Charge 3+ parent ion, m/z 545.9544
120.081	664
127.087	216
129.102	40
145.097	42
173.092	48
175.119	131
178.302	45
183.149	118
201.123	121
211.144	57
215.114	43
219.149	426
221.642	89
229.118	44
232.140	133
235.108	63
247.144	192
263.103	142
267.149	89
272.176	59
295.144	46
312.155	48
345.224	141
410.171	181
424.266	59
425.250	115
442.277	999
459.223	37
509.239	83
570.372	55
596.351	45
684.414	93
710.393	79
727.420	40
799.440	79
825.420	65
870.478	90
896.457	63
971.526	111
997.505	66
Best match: unidentified
Precursor neutral mass: 1634.841 Da

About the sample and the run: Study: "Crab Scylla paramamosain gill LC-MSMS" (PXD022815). Source species: Scylla paramamosain. Digestion was done with trypsin. The mass spectrometer used was Orbitrap Fusion Lumos, with HCD as the fragmentation method.